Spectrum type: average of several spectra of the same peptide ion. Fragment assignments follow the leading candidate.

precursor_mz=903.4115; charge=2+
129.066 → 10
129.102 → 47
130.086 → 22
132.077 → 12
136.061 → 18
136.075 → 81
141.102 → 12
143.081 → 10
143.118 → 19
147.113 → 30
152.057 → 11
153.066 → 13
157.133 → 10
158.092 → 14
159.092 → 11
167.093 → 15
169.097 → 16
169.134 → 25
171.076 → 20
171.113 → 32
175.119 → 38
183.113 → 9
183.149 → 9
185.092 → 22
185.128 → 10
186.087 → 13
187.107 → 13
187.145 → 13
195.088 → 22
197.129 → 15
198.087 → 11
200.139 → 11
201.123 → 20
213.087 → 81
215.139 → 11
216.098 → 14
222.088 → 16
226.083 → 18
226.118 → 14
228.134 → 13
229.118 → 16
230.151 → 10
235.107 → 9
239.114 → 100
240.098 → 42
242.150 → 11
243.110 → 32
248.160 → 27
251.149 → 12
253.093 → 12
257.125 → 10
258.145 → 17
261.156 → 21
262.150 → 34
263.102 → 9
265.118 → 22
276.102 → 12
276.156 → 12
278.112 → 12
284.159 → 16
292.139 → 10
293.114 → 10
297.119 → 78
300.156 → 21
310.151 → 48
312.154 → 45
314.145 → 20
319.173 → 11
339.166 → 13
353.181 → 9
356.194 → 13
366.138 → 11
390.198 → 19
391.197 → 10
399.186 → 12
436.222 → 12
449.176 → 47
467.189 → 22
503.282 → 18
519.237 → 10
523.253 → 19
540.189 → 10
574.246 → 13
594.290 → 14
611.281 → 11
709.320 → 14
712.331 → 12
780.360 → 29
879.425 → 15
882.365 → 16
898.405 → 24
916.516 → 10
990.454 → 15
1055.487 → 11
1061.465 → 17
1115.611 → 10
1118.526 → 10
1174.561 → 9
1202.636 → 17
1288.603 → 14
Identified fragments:
147.113 y1 +K
248.160 y2 +T
436.222 y4 +GM
523.253 y5 +S
594.290 y6 +A
709.320 y7 +D
780.360 y8 +A
879.425 y9 +V
240.098 b2 +Q[Gln->pyro-Glu]Q
297.119 b3 +G
129.102 y1-H2O
130.086 y1-NH3
230.151 y2-H2O
990.454 y10-NH3
222.088 b2-H2O
540.189 b5-H2O
Proposed sequence: Q[Gln->pyro-Glu]QGC[Carbamidomethyl]TLQQVADASGMTK [firm]
Matched intensity: 20%

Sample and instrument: Sample from Escherichia coli. Tandem mass spectra were obtained by HCD.